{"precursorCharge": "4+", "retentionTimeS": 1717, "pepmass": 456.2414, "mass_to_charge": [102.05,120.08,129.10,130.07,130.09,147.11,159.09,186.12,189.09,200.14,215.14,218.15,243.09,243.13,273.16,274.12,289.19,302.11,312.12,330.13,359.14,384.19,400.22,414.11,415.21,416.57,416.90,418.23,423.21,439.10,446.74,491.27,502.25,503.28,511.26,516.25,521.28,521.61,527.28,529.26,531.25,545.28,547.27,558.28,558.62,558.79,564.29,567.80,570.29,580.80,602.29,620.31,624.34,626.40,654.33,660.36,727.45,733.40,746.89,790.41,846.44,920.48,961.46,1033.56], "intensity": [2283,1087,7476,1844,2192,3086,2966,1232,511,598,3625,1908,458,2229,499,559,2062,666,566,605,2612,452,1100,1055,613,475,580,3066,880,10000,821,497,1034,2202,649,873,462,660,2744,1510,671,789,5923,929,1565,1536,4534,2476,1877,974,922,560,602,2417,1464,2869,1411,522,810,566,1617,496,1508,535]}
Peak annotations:
102.05 → E immonium
120.08 → F immonium
129.10 → y1-H2O+
130.09 → y1-NH3+
147.11 → y1+
159.09 → W immonium
186.12 → int(GK)
200.14 → y2-H2O+
215.14 → a2+
218.15 → y2+
243.13 → b2+
273.16 → int(SGK)
274.12 → int(DW-CO)
289.19 → y3+
302.11 → int(DW)
312.12 → int(EEA-H2O)
330.13 → int(EEA)
400.22 → y4-H2O+
415.21 → y7-NH3++
418.23 → y4+
527.28 → y14+++
529.26 → y5-H2O+
545.28 → y9++
547.27 → y5+
570.29 → y15+++
580.80 → y10++
654.33 → y11++
660.36 → y6+
746.89 → y13++
790.41 → y14++
846.44 → y7+
961.46 → y8+
Suggested sequence: IESGKFAKDWLEEAAK (prob. 0.99)
Modifications: none; Precursor error: +3.1 ppm; Intensity explained: 57%; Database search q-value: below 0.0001; From protein: Ketol-acid reductoisomerase (NADP(+)) (ilvC, B2URB8); Position in protein: 280-295; Protein's organism: Akkermansia muciniphila; Measured neutral mass: 1820.936 Da

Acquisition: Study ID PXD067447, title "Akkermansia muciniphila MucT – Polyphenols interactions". Sample from Akkermansia muciniphila ATCC BAA-835. Sample details: strain: MucT (ATCC BAA-835); material: cells; medium: basal medium; treatment: vehicle control; time: 21 h. Digested with trypsin. MS/MS on Orbitrap Exploris 480, fragmentation by HCD.